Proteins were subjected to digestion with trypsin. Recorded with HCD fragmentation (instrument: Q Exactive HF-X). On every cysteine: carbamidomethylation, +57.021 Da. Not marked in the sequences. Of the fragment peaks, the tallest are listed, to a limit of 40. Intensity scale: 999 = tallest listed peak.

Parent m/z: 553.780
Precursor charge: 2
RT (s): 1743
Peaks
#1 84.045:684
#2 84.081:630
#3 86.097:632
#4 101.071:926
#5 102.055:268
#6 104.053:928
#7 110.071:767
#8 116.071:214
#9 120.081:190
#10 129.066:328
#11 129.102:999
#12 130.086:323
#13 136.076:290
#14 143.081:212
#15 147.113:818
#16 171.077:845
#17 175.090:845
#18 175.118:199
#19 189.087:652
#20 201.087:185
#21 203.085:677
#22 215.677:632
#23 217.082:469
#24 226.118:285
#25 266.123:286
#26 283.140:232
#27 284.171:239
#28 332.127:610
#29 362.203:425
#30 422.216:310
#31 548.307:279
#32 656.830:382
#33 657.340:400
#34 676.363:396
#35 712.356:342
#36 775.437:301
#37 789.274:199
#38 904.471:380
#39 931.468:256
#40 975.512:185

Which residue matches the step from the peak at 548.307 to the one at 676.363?
With a residue mass of 128.059, glutamine (Q) matches the gap of 128.056.

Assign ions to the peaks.
y1 +K (147.113), y3 +SQ (362.203), y5 +SV (548.307), y6 +Q (676.363), y7 +V (775.437), y8 +E (904.471), y9 +A (975.512), b2 +MA (203.085), b3 +E (332.127), y1-H2O (129.102), y1-NH3 (130.086), a2 (175.090), E-H2O immonium (84.045), K-NH3 immonium (84.081), Q immonium (101.071), E immonium (102.055), M immonium (104.053)

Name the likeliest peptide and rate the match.
1) MAEVQSVSQK, secure, 99%

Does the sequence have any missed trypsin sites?
It has none.

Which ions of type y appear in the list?
y1, y3, y5, y6, y7, y8 and y9.

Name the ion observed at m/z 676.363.
m/z 676.363 corresponds to y6, i.e. the last 6 residues (QSVSQK), charge 1+.